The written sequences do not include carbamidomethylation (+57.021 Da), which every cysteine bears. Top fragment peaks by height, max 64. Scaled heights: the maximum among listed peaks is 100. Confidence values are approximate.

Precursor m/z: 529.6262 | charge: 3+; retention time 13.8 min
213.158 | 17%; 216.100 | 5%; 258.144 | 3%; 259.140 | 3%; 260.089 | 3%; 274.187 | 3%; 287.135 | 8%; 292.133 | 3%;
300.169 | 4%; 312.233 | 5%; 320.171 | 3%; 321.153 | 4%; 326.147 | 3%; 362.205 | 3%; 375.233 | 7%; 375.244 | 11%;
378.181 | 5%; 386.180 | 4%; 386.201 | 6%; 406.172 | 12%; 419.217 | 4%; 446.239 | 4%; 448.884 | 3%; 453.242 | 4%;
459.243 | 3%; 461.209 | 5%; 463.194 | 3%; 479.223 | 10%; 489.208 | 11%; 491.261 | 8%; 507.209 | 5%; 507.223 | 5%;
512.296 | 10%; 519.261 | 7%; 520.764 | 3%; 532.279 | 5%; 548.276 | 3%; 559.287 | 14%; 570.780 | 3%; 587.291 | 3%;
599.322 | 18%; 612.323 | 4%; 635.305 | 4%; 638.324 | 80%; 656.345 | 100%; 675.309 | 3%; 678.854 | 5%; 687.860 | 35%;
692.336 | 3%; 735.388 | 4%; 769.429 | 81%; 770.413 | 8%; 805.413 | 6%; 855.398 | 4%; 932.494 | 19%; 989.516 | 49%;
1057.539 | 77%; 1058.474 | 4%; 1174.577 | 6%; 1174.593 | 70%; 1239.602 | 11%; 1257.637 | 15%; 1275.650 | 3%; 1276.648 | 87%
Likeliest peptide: VLVTGGAGYIGSHTVR
Posterior probability: 0.99
Molecular formula: C70H115N21O21
Calculated monoisotopic mass: 1585.8576 Da
Error: -0.5 ppm
Explained intensity: 61%
Backbone bonds with an ion: 12 of 15
Protein match: UDP-glucose 4-epimerase (Amuc_1125, B2UR66)
Location: 3-18
Species: Akkermansia muciniphila
Measured neutral mass: 1585.857 Da
Residues whose order the peaks leave open: V1-L2, G6-A7, V15-R16
Peak assignments: y2 at 274.187; y3 at 375.233; y4 at 512.296; y5 at 599.322; y5++ at 300.169; y6 at 656.345; y7 at 769.429; y8 at 932.494; y9 at 989.516; y11++ at 559.287; y12 at 1174.593; y13 at 1275.650; y13++ at 638.324; y14++ at 687.860; b2 at 213.158; b3 at 312.233; y13-H2O at 1257.637; y14-H2O++ at 678.854; y15-H2O++ at 735.388; int(TGG) at 216.100; int(VTG) at 258.144; int(TGGA) at 287.135; int(SHT) at 326.147

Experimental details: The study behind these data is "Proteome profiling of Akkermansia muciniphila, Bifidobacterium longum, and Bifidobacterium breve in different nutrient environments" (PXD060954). Organism of origin: Akkermansia muciniphila ATCC BAA-835. Sample details: strain: ATCC BAA-835; treatment: monoculture; medium: BHI base medium; material: cell pellet; time: 24 h. Enzyme used for proteolysis: trypsin. The spectra were recorded on timsTOF Pro.